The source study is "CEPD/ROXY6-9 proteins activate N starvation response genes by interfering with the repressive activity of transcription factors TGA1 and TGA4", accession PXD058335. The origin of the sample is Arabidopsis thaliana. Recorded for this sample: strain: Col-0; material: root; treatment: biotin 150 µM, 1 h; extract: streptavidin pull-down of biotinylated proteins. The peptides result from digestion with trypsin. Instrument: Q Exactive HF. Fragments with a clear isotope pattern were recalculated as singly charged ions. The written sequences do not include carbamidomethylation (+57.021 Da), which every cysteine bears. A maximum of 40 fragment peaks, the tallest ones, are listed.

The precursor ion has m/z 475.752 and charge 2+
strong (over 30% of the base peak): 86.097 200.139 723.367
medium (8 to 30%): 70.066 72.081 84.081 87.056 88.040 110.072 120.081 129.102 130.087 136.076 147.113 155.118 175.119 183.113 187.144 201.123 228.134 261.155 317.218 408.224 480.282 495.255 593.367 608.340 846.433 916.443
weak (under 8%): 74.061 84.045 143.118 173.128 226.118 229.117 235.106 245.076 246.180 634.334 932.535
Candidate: NLDLSFNK (secure)
Modifications: none
Calculated monoisotopic mass: 949.4869 Da
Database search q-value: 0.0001
Measured neutral mass: 949.489 Da
Residues the ladder does not order: N1-L2
Fragment assignments: 84.08 is immonium K-NH3, 86.10 is immonium L/I, 87.06 is a1, 88.04 is immonium D, 120.08 is immonium F, 129.10 is y1-H2O, 130.09 is y1-NH3, 147.11 is y1, 173.13 is int LS-CO, 183.11 is int LS-H2O, 200.14 is a2, 201.12 is int LS, 228.13 is b2, 229.12 is int LD, 235.11 is int SF, 261.16 is y2, 408.22 is y3, 495.26 is y4, 608.34 is y5, 723.37 is y6